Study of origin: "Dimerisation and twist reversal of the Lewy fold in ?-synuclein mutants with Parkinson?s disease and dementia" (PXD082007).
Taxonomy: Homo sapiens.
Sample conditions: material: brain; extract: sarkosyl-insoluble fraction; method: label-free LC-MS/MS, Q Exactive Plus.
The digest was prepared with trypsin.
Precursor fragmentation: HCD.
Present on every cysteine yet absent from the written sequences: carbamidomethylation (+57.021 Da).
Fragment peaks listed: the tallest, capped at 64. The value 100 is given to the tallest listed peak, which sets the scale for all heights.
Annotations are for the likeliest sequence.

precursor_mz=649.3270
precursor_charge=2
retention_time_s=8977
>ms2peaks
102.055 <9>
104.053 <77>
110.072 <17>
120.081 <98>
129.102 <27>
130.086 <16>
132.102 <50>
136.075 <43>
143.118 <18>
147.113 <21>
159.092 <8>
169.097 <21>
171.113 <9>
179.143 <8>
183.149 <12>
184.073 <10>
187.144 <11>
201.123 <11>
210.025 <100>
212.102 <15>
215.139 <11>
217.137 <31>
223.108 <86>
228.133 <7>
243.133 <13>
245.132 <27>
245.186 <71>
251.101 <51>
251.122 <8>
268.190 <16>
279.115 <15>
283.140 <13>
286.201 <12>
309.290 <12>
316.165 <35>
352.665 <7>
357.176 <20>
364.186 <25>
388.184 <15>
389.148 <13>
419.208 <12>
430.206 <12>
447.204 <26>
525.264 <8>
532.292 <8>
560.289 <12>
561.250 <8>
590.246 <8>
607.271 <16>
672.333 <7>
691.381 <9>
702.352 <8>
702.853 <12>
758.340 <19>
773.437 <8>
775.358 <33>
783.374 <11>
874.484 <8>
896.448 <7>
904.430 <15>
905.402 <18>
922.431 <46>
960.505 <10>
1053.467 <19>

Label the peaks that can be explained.
132.10 y1; 245.19 y2; 691.38 y6; 251.10 b2; 364.19 b3; 607.27 b5; 775.36 b7; 922.43 b8; 1053.47 b9; 590.25 b5-NH3; 758.34 b7-NH3; 904.43 b8-H2O; 905.40 b8-NH3; 223.11 a2; 169.10 internal PA; 212.10 internal NP; 215.14 internal LE-CO; 217.14 internal ML-CO; 243.13 internal LE; 245.13 internal ML; 251.12 internal FM-CO; 279.12 internal FM; 283.14 internal NPA; 316.17 internal PAF; 357.18 internal LEN; 430.21 internal NPAF; 447.20 internal PAFM; 560.29 internal PAFML; 102.06 Imm-E; 104.05 Imm-M; 120.08 Imm-F; 136.08 Imm-Y

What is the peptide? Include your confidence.
SYLENPAFMLL
How sure: 99%

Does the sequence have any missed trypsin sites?
It has none.

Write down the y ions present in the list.
y1, y2 and y6.

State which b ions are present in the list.
b2, b3, b5, b7, b8 and b9.